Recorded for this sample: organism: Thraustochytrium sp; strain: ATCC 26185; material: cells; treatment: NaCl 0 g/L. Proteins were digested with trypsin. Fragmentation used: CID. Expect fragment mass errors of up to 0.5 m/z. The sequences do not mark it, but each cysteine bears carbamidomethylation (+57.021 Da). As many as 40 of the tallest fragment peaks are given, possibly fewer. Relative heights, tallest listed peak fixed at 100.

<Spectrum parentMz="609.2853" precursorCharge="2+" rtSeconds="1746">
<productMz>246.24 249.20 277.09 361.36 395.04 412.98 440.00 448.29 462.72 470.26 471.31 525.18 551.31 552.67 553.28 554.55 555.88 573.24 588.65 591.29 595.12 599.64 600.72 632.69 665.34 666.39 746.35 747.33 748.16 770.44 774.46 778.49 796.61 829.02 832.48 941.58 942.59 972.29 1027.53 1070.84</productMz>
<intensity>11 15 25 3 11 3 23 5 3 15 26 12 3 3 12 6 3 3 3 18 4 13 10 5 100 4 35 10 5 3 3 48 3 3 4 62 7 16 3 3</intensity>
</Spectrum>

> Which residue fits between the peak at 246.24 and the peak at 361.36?
Observed difference: 115.12. Matching residue: aspartate (D). Residue mass: 115.03.

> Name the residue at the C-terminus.
Arginine, i.e. R.

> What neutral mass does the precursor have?
Computed: 1216.556 Da. Method: (m/z − 1.00728) × 2.

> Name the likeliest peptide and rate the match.
YLYIGCSDAR (prob. 99%)

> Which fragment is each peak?
y2+ at 246.24 | y3+ at 361.36 | y4+ at 448.29 | y6+ at 665.34 | y7+ at 778.49 | y8+ at 941.58 | y8++ at 471.31 | b2+ at 277.09 | b3+ at 440.00 | b4+ at 553.28 | b6+ at 770.44 | b8+ at 972.29 | y5-NH3+ at 591.29 | a2+ at 249.20 | a4+ at 525.18 | y6+ M+1 at 666.39 | y8+ M+1 at 942.59

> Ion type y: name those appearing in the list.
y2, y3, y4, y6, y7 and y8.

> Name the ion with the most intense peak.
m/z 665.34 corresponds to y6+, i.e. the last 6 residues (GCSDAR), charge 1+.

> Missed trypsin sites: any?
There are none.